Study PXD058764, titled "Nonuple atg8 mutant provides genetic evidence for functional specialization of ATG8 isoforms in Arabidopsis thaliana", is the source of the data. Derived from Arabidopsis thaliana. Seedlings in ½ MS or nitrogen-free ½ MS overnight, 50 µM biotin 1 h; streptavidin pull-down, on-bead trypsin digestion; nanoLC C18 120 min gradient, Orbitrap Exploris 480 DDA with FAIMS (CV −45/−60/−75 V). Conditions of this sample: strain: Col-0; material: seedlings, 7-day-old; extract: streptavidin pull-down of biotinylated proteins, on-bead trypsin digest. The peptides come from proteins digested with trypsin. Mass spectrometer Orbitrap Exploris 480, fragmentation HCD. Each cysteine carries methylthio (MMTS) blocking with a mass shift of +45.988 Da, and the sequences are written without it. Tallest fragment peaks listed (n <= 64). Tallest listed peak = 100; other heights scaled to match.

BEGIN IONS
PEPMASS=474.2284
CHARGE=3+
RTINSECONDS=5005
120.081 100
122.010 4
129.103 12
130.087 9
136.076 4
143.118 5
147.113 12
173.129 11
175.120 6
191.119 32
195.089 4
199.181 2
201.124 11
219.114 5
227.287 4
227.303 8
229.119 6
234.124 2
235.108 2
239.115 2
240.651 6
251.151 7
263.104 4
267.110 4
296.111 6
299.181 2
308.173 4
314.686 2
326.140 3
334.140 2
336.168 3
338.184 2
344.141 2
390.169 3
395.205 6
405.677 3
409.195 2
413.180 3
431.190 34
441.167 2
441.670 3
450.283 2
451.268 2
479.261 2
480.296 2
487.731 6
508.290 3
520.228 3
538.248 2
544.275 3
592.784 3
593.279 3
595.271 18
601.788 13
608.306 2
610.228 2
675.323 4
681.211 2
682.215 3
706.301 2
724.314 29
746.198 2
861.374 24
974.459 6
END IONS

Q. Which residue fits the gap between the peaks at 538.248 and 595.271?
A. A difference of 57.023 is observed; it matches glycine (G), residue mass 57.021.

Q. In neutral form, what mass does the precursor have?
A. 1419.663 Da. Working: subtract the proton mass 1.00728 from the m/z, then multiply by 3.

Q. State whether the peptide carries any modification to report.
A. No, none to report.

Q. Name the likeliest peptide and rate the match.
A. AFDLLHEGTCLR, probability 99%

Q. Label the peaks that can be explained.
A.
Imm-F: 120.081
y1: 175.120
a2: 191.119
internal DL-CO: 201.124
b2: 219.114
internal DL: 229.119
internal FD-CO: 235.108
internal HE-CO: 239.115
internal LH: 251.151
internal FD: 263.104
internal HE: 267.110
b3: 334.140
y7 2+: 431.190
internal DLLH: 479.261
y8 2+: 487.731
y4: 538.248
y9 2+: 544.275
y10-H2O 2+: 592.784
y10-NH3 2+: 593.279
y5: 595.271
y10 2+: 601.788
y11 2+: 675.323
y6-H2O: 706.301
y6: 724.314
y7: 861.374
y8: 974.459

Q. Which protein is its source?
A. Alcohol dehydrogenase class-3 (ADH2, Q96533), residues 361 to 372 (other genes whose proteins hold it: 3).

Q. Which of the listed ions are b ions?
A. b2 and b3.

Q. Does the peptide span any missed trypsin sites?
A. It has none.